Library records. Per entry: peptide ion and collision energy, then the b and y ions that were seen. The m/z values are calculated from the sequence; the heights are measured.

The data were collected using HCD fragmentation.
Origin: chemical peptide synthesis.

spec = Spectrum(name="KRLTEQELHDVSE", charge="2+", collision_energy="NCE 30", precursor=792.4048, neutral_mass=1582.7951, data=[(148.060, 0.055, "y1+"), (235.092, 0.090, "y2+"), (499.785, 0.030, "b8++"), (568.315, 0.242, "b9++"), (586.247, 0.108, "y5+"), (625.828, 1.000, "b10++"), (628.378, 0.038, "b5+"), (675.362, 0.505, "b11++"), (699.331, 0.051, "y6+"), (718.878, 0.237, "b12++"), (728.357, 0.060, "y12++"), (756.436, 0.046, "b6+"), (885.479, 0.131, "b7+"), (998.563, 0.200, "b8+"), (1135.622, 0.062, "b9+")])

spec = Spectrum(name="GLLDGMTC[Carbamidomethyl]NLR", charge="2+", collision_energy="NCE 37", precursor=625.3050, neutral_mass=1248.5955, data=[(171.113, 0.378, "b2+"), (175.119, 0.726, "y1+"), (288.203, 0.106, "y2+"), (402.246, 0.107, "y3+"), (562.277, 0.141, "y4+"), (663.324, 0.496, "y5+"), (794.365, 0.130, "y6+"), (851.386, 0.998, "y7+"), (966.413, 1.000, "y8+"), (1079.497, 0.250, "y9+")])

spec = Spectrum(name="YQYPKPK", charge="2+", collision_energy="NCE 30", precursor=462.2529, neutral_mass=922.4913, data=[(147.113, 0.304, "y1+"), (244.166, 0.510, "y2+"), (292.129, 0.810, "b2+"), (372.261, 0.144, "y3+"), (455.193, 0.073, "b3+"), (469.313, 0.559, "y4+"), (632.377, 1.000, "y5+"), (760.435, 0.194, "y6+")])

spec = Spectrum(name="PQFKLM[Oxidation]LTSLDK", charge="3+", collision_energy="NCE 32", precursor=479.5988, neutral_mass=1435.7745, data=[(147.113, 0.811, "y1+"), (226.119, 1.000, "b2+"), (251.145, 0.018, "b4++"), (262.140, 0.737, "y2+"), (307.687, 0.081, "b5++"), (373.187, 0.161, "b3+"), (375.224, 0.198, "y3+"), (381.204, 0.067, "b6++"), (412.215, 0.015, "y7++"), (437.746, 0.061, "b7++"), (462.256, 0.515, "y4+"), (468.757, 0.021, "y8++"), (488.270, 0.065, "b8++"), (501.282, 0.177, "b4+"), (531.786, 0.122, "b9++"), (532.805, 0.364, "y9++"), (563.304, 0.686, "y5+"), (588.328, 0.097, "b10++"), (606.339, 0.694, "y10++"), (614.366, 0.102, "b5+"), (645.842, 0.075, "b11++"), (670.368, 0.196, "y11++"), (676.388, 0.544, "y6+"), (761.401, 0.092, "b6+"), (823.423, 0.271, "y7+"), (874.486, 0.024, "b7+"), (936.507, 0.437, "y8+"), (1062.565, 0.023, "b9+"), (1064.602, 0.098, "y9+")])

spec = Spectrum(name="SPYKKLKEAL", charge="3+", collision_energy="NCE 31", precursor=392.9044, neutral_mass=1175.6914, data=[(132.102, 1.000, "y1+"), (185.092, 0.198, "b2+"), (203.139, 0.096, "y2+"), (415.279, 0.095, "y7++"), (460.277, 0.181, "y4+"), (496.811, 0.151, "y8++"), (523.306, 0.205, "b9++"), (545.337, 0.226, "y9++"), (573.361, 0.758, "y5+"), (701.456, 0.229, "y6+")])

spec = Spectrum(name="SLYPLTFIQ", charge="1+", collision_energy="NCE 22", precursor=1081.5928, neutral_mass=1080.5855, data=[(364.187, 0.034, "b3+"), (461.239, 0.055, "b4+"), (508.277, 0.046, "y4+"), (574.324, 0.122, "b5+"), (675.371, 0.354, "b6+"), (718.413, 1.000, "y6+"), (822.440, 0.544, "b7+"), (881.477, 0.271, "y7+"), (935.524, 0.791, "b8+")])

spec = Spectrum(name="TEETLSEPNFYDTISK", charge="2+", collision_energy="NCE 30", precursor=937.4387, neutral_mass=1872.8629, data=[(147.113, 0.212, "y1+"), (231.098, 0.388, "b2+"), (234.145, 0.227, "y2+"), (360.140, 0.281, "b3+"), (448.277, 0.104, "y4+"), (461.188, 0.166, "b4+"), (563.304, 0.354, "y5+"), (726.367, 0.172, "y6+"), (1084.531, 1.000, "y9+"), (1213.573, 0.099, "y10+"), (1300.606, 0.476, "y11+"), (1413.690, 0.145, "y12+"), (1514.737, 0.185, "y13+")])

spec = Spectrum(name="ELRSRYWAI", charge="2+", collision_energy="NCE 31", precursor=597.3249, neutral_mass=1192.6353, data=[(132.102, 0.208, "y1+"), (203.139, 0.133, "y2+"), (321.688, 0.147, "b5++"), (476.262, 0.090, "y7++"), (496.259, 0.085, "b7++"), (531.778, 0.245, "b8++"), (532.804, 1.000, "y8++"), (795.415, 0.191, "y6+")])

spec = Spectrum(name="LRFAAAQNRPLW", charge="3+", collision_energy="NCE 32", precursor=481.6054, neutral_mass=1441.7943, data=[(205.097, 0.398, "y1+"), (244.653, 0.023, "b4++"), (270.192, 0.096, "b2+"), (280.171, 0.043, "b5++"), (315.690, 0.050, "b6++"), (318.181, 0.056, "y2+"), (407.222, 0.015, "y6++"), (415.234, 0.105, "y3+"), (417.261, 0.072, "b3+"), (488.298, 0.349, "b4+"), (514.791, 0.444, "b9++"), (559.335, 1.000, "b5+"), (563.317, 0.217, "b10++"), (571.335, 0.143, "y4+"), (619.859, 0.615, "b11++"), (630.372, 0.529, "b6+"), (685.378, 0.829, "y5+"), (758.431, 0.105, "b7+"), (813.437, 0.303, "y6+"), (872.474, 0.041, "b8+"), (884.474, 0.065, "y7+"), (955.511, 0.021, "y8+")])

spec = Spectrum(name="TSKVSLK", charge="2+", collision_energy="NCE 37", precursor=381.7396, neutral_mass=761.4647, data=[(147.113, 1.000, "y1+"), (189.087, 0.025, "b2+"), (260.197, 0.191, "y2+"), (347.229, 0.256, "y3+"), (416.250, 0.034, "b4+"), (446.297, 0.242, "y4+"), (574.392, 0.041, "y5+"), (661.424, 0.052, "y6+")])

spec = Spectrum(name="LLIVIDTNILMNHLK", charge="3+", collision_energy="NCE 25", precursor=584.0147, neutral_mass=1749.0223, data=[(147.113, 0.016, "y1+"), (227.175, 0.339, "b2+"), (260.197, 0.009, "y2+"), (340.259, 0.072, "b3+"), (397.256, 0.007, "y3+"), (439.328, 0.025, "b4+"), (511.299, 0.028, "y4+"), (542.303, 0.043, "y9++"), (552.412, 0.008, "b5+"), (599.816, 0.091, "y10++"), (642.339, 0.068, "y5+"), (656.358, 0.445, "y11++"), (705.892, 0.509, "y12++"), (755.423, 0.089, "y6+"), (762.434, 1.000, "y13++"), (818.976, 0.093, "y14++"), (868.507, 0.022, "y7+"), (882.529, 0.022, "b8+"), (982.550, 0.021, "y8+"), (1083.598, 0.018, "y9+"), (1198.625, 0.055, "y10+"), (1311.709, 0.047, "y11+")])